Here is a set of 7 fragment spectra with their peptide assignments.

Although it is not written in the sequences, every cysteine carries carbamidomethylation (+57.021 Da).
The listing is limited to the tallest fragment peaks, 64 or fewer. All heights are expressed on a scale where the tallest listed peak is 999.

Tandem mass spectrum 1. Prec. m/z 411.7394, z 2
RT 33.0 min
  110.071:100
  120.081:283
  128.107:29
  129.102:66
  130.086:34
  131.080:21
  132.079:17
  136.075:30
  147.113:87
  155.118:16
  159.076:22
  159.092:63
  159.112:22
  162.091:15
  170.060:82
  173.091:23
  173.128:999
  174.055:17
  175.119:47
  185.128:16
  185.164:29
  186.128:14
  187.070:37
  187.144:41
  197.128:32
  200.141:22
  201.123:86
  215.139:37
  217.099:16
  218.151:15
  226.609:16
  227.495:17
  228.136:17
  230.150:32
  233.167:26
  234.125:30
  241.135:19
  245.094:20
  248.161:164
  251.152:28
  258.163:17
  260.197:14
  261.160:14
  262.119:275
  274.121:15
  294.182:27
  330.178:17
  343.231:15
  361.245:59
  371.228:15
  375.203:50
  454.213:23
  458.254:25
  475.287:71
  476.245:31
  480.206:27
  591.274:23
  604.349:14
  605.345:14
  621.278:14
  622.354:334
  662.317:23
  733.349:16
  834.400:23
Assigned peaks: 147.113 = y1 +K, 248.161 = y2 +T, 361.245 = y3 +I, 475.287 = y4 +N, 622.354 = y5 +F, 201.123 = b2 +SI, 129.102 = y1-H2O, 130.086 = y1-NH3, 230.150 = y2-H2O, 343.231 = y3-H2O, 604.349 = y5-H2O, 330.178 = b3-H2O, 173.128 = a2, 187.144 = IT-CO internal, 197.128 = IT-H2O internal, 200.141 = NI-CO internal, 215.139 = IT internal, 228.136 = NI internal, 234.125 = FN-CO internal, 261.160 = IF internal, 262.119 = FN internal, 375.203 = IFN internal, 120.081 = F immonium
Putative peptide: SIFNITK
Confidence: 0.99
Other candidates: none close
From protein: Trichohyalin (TCHH, A0A3Q1LZM5)
Residues: 7-13
Measured neutral mass: 821.464 Da

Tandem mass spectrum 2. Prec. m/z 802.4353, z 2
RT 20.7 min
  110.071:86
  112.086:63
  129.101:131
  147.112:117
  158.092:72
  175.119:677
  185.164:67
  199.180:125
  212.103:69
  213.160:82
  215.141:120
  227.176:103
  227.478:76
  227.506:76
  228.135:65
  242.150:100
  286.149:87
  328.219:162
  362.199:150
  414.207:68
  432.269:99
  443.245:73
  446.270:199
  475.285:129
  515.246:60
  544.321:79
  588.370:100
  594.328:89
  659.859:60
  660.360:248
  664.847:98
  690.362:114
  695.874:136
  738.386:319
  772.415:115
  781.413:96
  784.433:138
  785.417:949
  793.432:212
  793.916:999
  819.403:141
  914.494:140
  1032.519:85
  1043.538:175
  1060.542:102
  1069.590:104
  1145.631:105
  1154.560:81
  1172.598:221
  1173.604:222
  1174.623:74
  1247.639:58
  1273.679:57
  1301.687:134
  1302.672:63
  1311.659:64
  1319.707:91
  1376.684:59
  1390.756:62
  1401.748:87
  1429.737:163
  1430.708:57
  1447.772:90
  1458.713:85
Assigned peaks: 175.119 = y1 +R, 544.321 = y4 +LQQ, 914.494 = y7 +EQL, 1043.538 = y8 +E, 1172.598 = y9 +E, 664.847 = y10²⁺ +R, 738.386 = y11²⁺ +F, 432.269 = b3 +KFR, 690.362 = b5 +EE, 819.403 = b6 +E, 1060.542 = b8 +QL, 1173.604 = b9 +L, 1301.687 = b10 +Q, 1429.737 = b11 +Q, 158.092 = y1-NH3, 286.149 = y2-NH3, 414.207 = y3-NH3, 1154.560 = y9-H2O, 1311.659 = y10-NH3, 1458.713 = y11-NH3, 1145.631 = a9, 1401.748 = a11, 793.432 = prec-H2O²⁺, 793.916 = prec-NH3²⁺, 199.180 = LL-CO internal, 227.176 = LL internal, 242.150 = QL internal, 112.086 = R-NH3 immonium
Putative peptide: KFREEEQLLQQR
Confidence: 0.99
Other candidates: none close
From protein: Trichohyalin (TCHH, A0A3Q1LZM5)
Measured neutral mass: 1602.856 Da

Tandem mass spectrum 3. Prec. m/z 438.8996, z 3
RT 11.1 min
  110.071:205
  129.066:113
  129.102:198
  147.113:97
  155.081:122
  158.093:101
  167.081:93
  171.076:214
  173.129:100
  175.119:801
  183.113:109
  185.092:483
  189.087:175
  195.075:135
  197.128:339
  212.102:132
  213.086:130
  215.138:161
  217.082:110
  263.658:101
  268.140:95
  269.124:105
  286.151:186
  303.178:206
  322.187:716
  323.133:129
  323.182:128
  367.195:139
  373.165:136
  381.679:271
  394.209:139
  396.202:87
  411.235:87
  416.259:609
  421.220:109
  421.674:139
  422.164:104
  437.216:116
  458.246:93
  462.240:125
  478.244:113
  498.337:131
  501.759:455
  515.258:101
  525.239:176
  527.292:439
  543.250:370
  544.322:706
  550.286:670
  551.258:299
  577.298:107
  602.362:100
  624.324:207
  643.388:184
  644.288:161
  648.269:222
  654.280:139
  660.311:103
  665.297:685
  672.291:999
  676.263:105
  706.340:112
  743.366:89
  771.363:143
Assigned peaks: 175.119 = y1 +R, 303.178 = y2 +Q, 416.259 = y3 +L, 544.322 = y4 +Q, 643.388 = y5 +V, 286.151 = b2 +ER, 543.250 = b4 +QE, 672.291 = b5 +E, 771.363 = b6 +V, 158.093 = y1-NH3, 527.292 = y4-NH3, 268.140 = b2-H2O, 269.124 = b2-NH3, 396.202 = b3-H2O, 525.239 = b4-H2O, 654.280 = b5-H2O, 515.258 = a4, 743.366 = a6
Putative peptide: ERQEEVQLQR
Confidence: 0.99
Other candidates: none close
From protein: Trichohyalin (TCHH, A0A3Q1LZM5)
Residues: 215-224
Measured neutral mass: 1313.677 Da

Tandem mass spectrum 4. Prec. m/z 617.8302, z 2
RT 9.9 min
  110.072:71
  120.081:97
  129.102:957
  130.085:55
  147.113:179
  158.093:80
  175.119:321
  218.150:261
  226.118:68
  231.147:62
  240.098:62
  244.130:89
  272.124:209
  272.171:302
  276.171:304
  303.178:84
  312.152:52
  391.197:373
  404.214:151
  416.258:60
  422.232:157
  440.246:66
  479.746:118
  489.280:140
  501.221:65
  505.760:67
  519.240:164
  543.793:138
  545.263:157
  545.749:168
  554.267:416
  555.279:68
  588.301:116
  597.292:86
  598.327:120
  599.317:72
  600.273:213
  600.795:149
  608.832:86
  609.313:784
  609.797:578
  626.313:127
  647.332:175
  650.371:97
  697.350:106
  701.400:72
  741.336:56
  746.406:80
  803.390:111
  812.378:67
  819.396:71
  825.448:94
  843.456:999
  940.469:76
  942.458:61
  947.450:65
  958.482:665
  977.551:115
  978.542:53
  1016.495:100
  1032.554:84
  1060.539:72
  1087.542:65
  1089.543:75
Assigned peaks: 147.113 = y1 +K, 218.150 = y2 +A, 404.214 = y4 +GE, 519.240 = y5 +D, 647.332 = y6 +K, 746.406 = y7 +V, 843.456 = y8 +P, 422.232 = y8²⁺, 958.482 = y9 +D, 479.746 = y9²⁺, 543.793 = y10²⁺ +K, 276.171 = b2 +FK, 391.197 = b3 +D, 1016.495 = b9, 1087.542 = b10 +A, 129.102 = y1-H2O, 130.085 = y1-NH3, 825.448 = y8-H2O, 940.469 = y9-H2O, 626.313 = PVKDGE internal, 120.081 = F immonium
Putative peptide: FKDPVKDGEAK at M+1
Confidence: 0.90
Other candidates: none close
Measured neutral mass: 1233.646 Da (M+1 peak)
Looks chimeric with: KFREEEQLR (2+, m/z 617.83): 175.119 = y1, 416.258 = y3, 803.390 = y6, 819.396 = b6, 1060.539 = b8

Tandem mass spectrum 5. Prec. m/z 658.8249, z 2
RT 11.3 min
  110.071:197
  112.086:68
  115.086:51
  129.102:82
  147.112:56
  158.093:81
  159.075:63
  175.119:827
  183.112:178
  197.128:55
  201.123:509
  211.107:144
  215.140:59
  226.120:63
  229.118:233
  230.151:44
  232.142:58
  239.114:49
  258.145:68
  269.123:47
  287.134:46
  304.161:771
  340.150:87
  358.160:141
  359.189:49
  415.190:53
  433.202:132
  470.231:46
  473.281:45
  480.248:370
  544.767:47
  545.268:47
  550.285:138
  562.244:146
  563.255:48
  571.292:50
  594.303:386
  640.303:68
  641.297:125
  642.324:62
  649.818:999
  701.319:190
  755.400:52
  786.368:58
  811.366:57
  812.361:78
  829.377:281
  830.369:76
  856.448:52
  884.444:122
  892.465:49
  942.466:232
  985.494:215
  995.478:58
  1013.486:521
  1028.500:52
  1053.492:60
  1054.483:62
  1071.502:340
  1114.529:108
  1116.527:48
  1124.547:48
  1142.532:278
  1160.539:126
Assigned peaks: 175.119 = y1 +R, 304.161 = y2 +E, 433.202 = y3 +E, 562.244 = y4 +E, 480.248 = y7²⁺ +LQR, 544.767 = y8²⁺ +E, 594.303 = y9²⁺ +V, 229.118 = b2 +EV, 358.160 = b3 +E, 755.400 = b6 +LQR, 884.444 = b7 +E, 1013.486 = b8 +E, 1142.532 = b9 +E, 158.093 = y1-NH3, 287.134 = y2-NH3, 415.190 = y3-H2O, 701.319 = y5-NH3, 829.377 = y6-NH3, 942.466 = y7-NH3, 1071.502 = y8-NH3, 211.107 = b2-H2O, 340.150 = b3-H2O, 995.478 = b8-H2O, 563.255 = b9-NH3²⁺, 201.123 = a2, 856.448 = a7, 985.494 = a8, 1114.529 = a9, 649.818 = prec-H2O²⁺, 112.086 = R-NH3 immonium, 545.268 = y8²⁺+i
Putative peptide: EVELQREEER
Confidence: 0.99
Other candidates: none close
From protein: Trichohyalin (TCHH, A0A3Q1LZM5)
Residues: 357-366
Measured neutral mass: 1315.635 Da

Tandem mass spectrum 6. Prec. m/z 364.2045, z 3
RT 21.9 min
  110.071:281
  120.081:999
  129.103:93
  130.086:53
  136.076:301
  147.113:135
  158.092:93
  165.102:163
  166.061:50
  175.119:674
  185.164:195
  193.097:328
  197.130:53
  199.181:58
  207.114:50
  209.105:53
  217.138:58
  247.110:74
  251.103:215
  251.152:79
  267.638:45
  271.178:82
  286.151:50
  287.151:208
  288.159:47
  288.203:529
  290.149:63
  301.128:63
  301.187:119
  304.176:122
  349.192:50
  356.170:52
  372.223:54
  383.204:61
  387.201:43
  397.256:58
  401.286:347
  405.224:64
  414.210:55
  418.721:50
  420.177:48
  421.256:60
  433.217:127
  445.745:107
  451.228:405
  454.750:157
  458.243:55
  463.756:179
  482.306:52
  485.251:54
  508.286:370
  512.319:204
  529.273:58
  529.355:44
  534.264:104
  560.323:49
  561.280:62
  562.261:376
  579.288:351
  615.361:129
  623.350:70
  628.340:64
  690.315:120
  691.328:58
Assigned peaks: 175.119 = y1 +R, 288.203 = y2 +L, 401.286 = y3 +L, 304.176 = b2 +FR, 433.217 = b3 +E, 562.261 = b4 +E, 690.315 = b5 +Q, 158.092 = y1-NH3, 271.178 = y2-NH3, 512.319 = y4-NH3, 463.756 = y7-NH3²⁺, 287.151 = b2-NH3, 405.224 = a3, 534.264 = a4, 286.151 = RE internal, 120.081 = F immonium
Putative peptide: FREEQLLR
Confidence: 0.99
Other candidates: none close
From protein: Trichohyalin (TCHH, A0A3Q1LZM5)
Residues: 829-836
Measured neutral mass: 1089.592 Da

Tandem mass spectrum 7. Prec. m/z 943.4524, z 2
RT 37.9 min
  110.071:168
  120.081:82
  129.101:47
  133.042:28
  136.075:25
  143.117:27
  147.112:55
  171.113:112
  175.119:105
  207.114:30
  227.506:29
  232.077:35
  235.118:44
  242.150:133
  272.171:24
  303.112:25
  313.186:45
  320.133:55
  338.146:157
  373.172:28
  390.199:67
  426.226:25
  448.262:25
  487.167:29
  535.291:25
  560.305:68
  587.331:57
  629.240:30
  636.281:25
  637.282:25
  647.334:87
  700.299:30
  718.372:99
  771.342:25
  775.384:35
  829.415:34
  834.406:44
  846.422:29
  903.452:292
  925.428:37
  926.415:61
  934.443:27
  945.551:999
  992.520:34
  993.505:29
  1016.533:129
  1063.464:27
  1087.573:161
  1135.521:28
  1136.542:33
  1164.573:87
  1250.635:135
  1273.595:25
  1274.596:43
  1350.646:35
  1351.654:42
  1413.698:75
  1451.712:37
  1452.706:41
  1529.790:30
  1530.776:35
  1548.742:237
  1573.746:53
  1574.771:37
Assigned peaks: 147.112 = y1 +K, 390.199 = y3 +NE, 560.305 = y5 +GL, 647.334 = y6 +S, 718.372 = y7 +A, 846.422 = y8 +Q, 903.452 = y9 +G, 1016.533 = y10 +L, 1087.573 = y11 +A, 1250.635 = y12 +Y, 1413.698 = y13 +Y, 1573.746 = y14 +C, 171.113 = b2 +VA, 242.150 = b3 +A, 313.186 = b4 +A, 636.281 = b6 +CY, 129.101 = y1-H2O, 373.172 = y3-NH3, 535.291 = y11-H2O²⁺, 143.117 = a2, 934.443 = prec-H2O²⁺, 303.112 = AAC internal, 487.167 = CYY internal, 133.042 = C(cam) immonium, 136.075 = Y immonium
Putative peptide: VAAACYYALGQASGLNEK
Confidence: 0.99
Other candidates: none close
From protein: Trichohyalin (TCHH, A0A3Q1LZM5)
Residues: 81-98
Measured neutral mass: 1884.890 Da
Looks chimeric with: AEHPTWGDEQLFQTAR (2+, m/z 943.44): 175.119 = y1, 338.146 = b3, 992.520 = y8, 1350.646 = y11, 1548.742 = y13

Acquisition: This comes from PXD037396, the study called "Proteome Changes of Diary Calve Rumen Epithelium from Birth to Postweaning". The analysed material came from Bos taurus. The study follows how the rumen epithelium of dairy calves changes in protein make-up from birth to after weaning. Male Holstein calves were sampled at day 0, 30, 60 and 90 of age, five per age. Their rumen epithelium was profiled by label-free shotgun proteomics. The enzyme used for digestion was trypsin. Run on Q Exactive HF, fragmented with HCD.